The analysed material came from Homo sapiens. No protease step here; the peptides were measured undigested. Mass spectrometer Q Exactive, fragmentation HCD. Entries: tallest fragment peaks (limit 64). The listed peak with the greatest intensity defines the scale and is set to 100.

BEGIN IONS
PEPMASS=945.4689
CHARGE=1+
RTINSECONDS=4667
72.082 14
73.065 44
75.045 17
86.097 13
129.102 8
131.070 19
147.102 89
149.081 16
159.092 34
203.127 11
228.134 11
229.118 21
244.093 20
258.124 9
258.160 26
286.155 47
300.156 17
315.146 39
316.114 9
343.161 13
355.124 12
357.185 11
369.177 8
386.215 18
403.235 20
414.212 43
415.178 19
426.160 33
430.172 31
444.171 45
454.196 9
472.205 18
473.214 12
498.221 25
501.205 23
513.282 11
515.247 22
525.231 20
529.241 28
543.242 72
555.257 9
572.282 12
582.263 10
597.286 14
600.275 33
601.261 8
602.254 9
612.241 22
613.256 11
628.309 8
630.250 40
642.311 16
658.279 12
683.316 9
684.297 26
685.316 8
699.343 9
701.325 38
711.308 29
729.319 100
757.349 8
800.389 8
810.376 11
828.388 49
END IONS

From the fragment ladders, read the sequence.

Neutral mass 944.462 Da (precursor m/z 945.4689, 1+).

b ladder as read from the N-terminus, with a proton (1.007) as the base:
b2 229.118: +228.111 = a gap that could be D + L/I, or E + V, or M + P
b3 300.156: +71.038 = A
b4 415.178: +115.022 = D
b5 472.205: +57.027 = G
b6 543.242: +71.037 = A
b7 729.319: +186.077 = W
b8 828.388: +99.069 = V
From the last b ion up to MH+ less water: 99.07 = V

Sequence with mass gaps: <228.111>ADGAWVV.

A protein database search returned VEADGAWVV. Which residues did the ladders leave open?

VE accounts for the 228.111 gap (calc. 228.111).
Calculated mass 944.460 Da; observed 944.462 Da.

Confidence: 99%
Fragment matches: Imm-V at 72.082, Imm-W at 159.092, b2 at 229.118, internal-ADG at 244.093, b3 at 300.156, internal-GAW at 315.146, internal-EAD at 316.114, y3 at 403.235, internal-GAWV at 414.212, b4 at 415.178, internal-DGAW at 430.172, b5-H2O at 454.196, b5 at 472.205, a6 at 515.247, b6-H2O at 525.231, b6 at 543.242, y6-H2O at 628.309, y7-H2O at 699.343, a7 at 701.325, b7-H2O at 711.308, b7 at 729.319, a8 at 800.389, b8-H2O at 810.376, b8 at 828.388